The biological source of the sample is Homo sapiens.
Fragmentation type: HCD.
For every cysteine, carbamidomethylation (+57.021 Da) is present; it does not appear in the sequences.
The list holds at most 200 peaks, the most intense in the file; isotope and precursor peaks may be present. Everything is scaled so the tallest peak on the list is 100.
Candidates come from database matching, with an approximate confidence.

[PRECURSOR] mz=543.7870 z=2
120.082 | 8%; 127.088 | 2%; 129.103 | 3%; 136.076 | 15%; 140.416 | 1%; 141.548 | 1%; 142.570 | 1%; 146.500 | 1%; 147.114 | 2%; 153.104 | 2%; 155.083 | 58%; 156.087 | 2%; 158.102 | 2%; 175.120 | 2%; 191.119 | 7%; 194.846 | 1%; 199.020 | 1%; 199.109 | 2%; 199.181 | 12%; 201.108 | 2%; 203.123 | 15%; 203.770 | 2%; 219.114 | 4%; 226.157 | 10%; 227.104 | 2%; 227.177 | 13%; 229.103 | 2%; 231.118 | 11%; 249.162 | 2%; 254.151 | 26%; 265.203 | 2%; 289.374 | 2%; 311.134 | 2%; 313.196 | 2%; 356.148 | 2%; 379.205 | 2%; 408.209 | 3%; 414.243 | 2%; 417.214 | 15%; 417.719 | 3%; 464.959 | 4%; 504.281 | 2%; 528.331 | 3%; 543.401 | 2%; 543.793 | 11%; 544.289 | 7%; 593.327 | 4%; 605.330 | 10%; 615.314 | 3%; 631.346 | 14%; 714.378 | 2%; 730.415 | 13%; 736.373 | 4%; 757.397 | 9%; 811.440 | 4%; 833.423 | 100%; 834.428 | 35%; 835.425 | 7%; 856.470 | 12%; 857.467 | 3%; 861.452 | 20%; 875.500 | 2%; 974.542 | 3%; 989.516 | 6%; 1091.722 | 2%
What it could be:
#1 PGVPMTSLER (firm)
Cleavages seen: 7 of 9
Protein match: Semaphorin-6D (SEMA6D, Q8NFY4)
Location: 951-960
Precursor neutral mass: 1085.559 Da
Order not shown by the fragments: S7-E9
Interpreted peaks:
ion	m/z
y7	833.423
b2	155.083
y7 isotope	834.428
b3	254.151
y7++	417.214
y5	605.330
a3	226.157
y7 2nd isotope	835.425
y9	989.516
y6	736.373
y7-H2O++	408.209
y7++ isotope	417.719
y1	175.120
internal PM	229.103
a2	127.088
b2 isotope	156.087
internal PM-CO	201.108
y4	504.281